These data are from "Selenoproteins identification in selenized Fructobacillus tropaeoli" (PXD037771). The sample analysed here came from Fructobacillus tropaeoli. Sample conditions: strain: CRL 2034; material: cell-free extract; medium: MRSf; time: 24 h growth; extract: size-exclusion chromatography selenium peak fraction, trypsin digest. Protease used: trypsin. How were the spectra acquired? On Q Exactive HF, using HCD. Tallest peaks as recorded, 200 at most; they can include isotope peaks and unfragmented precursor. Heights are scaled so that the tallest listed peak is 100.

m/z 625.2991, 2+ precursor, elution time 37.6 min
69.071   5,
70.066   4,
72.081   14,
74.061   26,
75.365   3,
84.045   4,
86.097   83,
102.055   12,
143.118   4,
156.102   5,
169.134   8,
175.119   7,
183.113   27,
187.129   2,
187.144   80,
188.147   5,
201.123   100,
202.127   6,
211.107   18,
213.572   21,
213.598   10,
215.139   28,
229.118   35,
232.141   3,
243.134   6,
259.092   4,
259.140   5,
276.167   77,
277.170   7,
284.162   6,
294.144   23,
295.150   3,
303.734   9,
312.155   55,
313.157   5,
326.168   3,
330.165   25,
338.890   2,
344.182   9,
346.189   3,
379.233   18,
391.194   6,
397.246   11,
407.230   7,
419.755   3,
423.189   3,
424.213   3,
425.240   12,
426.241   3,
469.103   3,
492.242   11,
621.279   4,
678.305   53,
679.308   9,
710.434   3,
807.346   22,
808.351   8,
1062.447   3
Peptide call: EVTIEGETDTR
Posterior probability: 99%
Mods: none; Molecular formula: C50H84N14O23; Share of listed intensity explained: 79%; Cleavages seen: 9 of 10
Peak annotations: 72.081 (imm. V), 74.061 (imm. T), 84.045 (imm. E-H2O), 86.097 (imm. L/I), 102.055 (a1), 175.119 (y1), 187.144 (internal TI-CO), 188.147 (internal TI-CO isotope), 201.123 (a2), 202.127 (a2 isotope), 211.107 (b2-H2O), 215.139 (internal TI), 229.118 (b2), 243.134 (internal IE), 259.140 (y2-NH3), 276.167 (y2), 277.170 (y2 isotope), 312.155 (b3-H2O), 313.157 (b3-H2O isotope), 330.165 (b3), 344.182 (internal TIE), 391.194 (y3), 425.240 (b4-H2O), 426.241 (b4-H2O isotope), 492.242 (y4), 621.279 (y5), 678.305 (y6), 679.308 (y6 isotope), 807.346 (y7), 808.351 (y7 isotope)